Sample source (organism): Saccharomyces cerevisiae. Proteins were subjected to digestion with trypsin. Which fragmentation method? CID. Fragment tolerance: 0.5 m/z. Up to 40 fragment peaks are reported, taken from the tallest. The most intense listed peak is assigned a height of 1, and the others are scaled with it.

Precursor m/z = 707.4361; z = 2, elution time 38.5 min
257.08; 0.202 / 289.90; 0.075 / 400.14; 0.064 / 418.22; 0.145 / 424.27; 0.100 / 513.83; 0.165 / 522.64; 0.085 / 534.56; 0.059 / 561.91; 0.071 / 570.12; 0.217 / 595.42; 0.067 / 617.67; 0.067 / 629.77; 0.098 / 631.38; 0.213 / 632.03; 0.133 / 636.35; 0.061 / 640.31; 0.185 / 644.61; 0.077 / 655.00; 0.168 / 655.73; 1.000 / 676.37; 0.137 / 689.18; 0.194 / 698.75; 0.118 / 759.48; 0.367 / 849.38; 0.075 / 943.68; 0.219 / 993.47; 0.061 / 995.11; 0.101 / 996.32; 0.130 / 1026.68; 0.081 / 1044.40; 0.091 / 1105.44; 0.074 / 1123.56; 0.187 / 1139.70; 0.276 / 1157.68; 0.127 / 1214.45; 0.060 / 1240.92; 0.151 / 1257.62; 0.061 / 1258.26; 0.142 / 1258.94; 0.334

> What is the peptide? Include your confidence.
{"[iTRAQ8plex]-LIIDLATLTH": "high, 99%"}

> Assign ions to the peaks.
y2 (257.08) | b1 (418.22) | b3 (644.61) | y6 (655.73) | b4 (759.48) | b6 (943.68) | y9 (996.32) | b7-H2O (1026.68) | b7 (1044.40) | b8-H2O (1139.70) | b8 (1157.68) | b9-H2O (1240.92) | b9 (1258.94)